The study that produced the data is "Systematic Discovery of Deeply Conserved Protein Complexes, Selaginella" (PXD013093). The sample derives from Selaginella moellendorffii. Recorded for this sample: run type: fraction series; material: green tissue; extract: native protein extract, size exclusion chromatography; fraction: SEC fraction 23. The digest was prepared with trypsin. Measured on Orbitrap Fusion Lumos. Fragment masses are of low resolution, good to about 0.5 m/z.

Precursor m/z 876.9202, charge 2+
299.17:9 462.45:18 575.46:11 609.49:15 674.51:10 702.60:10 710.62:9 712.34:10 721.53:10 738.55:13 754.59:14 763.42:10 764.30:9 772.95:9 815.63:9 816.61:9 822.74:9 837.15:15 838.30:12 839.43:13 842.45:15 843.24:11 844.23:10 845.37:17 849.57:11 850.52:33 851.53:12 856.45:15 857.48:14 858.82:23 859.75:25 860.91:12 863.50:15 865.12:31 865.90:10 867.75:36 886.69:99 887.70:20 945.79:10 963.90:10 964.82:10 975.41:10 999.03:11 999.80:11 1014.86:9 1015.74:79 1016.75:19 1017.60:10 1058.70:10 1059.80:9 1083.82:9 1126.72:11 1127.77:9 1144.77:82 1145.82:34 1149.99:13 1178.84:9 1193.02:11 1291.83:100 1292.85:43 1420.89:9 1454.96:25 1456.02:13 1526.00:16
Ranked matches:
* INAYFEEPDVIEGEK (confidence 99%)
Modifications: none; Formula: C79H117N17O28; Calculated monoisotopic mass: 1751.8254 Da; Matched intensity: 58%; Bonds covered: 9 of 14; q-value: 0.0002; Order not fixed by the main ion series: I1-N2, P8-D9, I11-E12, G13-K15
Fragment assignments: y4 or b4 (462.45); y5 (575.46); b5 (609.49); y6 (674.51); a6 (710.62); b6-NH3 (721.53); b6 (738.55); b7-H2O (849.57); b7-NH3 (850.52); b7-NH3 M+1 (851.53); y8 (886.69); y8 M+1 (887.70); y9 (1015.74); y9 M+1 (1016.75); y10-H2O (1126.72); y10 (1144.77); y10 M+1 (1145.82); b10 (1178.84); y11 (1291.83); y11 M+1 (1292.85); b12 (1420.89); y12 (1454.96); y12 M+1 (1456.02); y13 (1526.00)